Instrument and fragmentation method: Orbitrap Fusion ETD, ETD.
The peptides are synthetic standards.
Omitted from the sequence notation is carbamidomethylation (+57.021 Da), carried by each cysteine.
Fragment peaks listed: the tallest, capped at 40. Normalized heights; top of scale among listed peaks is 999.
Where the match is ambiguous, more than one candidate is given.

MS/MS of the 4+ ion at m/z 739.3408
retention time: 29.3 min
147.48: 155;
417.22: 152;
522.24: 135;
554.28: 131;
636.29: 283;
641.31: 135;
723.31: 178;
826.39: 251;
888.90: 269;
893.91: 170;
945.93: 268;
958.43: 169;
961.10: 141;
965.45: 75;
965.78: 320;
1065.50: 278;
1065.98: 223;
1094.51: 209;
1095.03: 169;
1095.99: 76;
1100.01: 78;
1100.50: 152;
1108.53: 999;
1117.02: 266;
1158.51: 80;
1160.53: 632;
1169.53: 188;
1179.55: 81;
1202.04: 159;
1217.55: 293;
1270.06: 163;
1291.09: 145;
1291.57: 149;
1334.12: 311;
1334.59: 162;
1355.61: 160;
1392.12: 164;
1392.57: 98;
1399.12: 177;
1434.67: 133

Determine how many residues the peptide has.
The peptide is 25 residues long.

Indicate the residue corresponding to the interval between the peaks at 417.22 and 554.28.
They sit 137.06 apart, and that matches histidine (H) (residue mass 137.06).

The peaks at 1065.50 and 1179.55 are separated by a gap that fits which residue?
Gap: 114.05 | Match: asparagine (N) | Residue mass: 114.04

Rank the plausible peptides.
RDQHSQGDVENNHIENQLTSNFESR 99%

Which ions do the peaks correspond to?
1160.53 c20++, 1217.55 c21++, 636.29 z5, 1065.50 z9, 888.90 c15++, 945.93 c16++, 1117.02 c19++, 826.39 c7, 1169.53 c10, 723.31 z6, 1399.12 c24++, 893.91 z15++, 958.43 z16++, 1270.06 z22++, 1355.61 c23++, 417.22 c3, 1291.09 c22++, 522.24 z4, 641.31 c5, 554.28 c4, 1179.55 z10

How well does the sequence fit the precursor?
Calculated m/z: 739.3398; error: +1.4 ppm.